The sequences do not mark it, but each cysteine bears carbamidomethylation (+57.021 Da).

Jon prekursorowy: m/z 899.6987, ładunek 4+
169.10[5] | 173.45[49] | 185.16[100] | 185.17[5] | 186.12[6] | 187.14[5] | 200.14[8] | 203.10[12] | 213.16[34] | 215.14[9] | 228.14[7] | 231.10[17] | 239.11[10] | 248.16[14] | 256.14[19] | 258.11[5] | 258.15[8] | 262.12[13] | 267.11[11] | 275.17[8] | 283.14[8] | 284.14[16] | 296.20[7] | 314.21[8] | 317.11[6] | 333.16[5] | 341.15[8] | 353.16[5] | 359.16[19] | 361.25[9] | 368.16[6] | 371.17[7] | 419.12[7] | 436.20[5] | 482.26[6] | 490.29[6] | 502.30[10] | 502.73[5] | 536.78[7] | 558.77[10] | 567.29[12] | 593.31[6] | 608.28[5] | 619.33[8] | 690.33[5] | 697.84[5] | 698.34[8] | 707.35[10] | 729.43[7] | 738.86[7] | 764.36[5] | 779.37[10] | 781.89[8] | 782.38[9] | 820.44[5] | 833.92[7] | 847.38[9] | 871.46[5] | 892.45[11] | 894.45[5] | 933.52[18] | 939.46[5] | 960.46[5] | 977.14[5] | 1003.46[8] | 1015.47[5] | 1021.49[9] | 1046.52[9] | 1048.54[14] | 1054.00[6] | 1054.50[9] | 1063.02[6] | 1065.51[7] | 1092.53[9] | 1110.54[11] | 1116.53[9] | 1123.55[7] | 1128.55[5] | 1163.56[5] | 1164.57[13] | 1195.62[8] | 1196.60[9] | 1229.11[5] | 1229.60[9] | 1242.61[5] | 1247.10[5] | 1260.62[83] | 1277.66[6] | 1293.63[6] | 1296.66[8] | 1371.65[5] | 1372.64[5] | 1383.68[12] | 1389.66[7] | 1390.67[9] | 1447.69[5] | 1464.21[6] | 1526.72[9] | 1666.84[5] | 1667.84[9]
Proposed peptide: VITEQVNNLEHVIFANFTHEPAAELCEELTK
Match probability: 99%
Modifications: only the fixed ones; Theoretical neutral mass: 3594.7664 Da; Explained intensity: 43%; Cleavages seen: 17 of 30; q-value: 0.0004; Protein's organism: Fusobacterium nucleatum; Precursor neutral mass: 3594.766 Da
Fragment assignments:
mz,ion
185.16,a2
213.16,b2
248.16,y2
296.20,b3-H2O
314.21,b3
333.16,internal FAN
341.15,internal TEQ-H2O
359.16,internal TEQ
361.25,y3
368.16,internal THE
419.12,internal CEE
482.26,internal PAAEL
490.29,y4
502.73,y8-NH3++
619.33,y5
779.37,y6
892.45,y7
1021.49,y8
1054.00,y18++
1054.50,y18++ M+1
1092.53,y9
1110.54,y19++
1128.55,y29+++
1163.56,y10
1242.61,y11-H2O
1260.62,y11
1277.66,b11
1371.65,y12-H2O
1372.64,y12-NH3
1389.66,y12
1390.67,y12 M+1
1526.72,y13

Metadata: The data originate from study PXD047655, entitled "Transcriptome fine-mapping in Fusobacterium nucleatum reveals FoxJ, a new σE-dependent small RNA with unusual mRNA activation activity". The sample was taken from Fusobacterium nucleatum subsp. nucleatum ATCC 23726. Conditions of this sample: strain: ATCC 23726; material: cells; genome: NZ_CP028109.1. The enzyme used for digestion was trypsin. Instrument used: Orbitrap Fusion. Fragmentation used: HCD.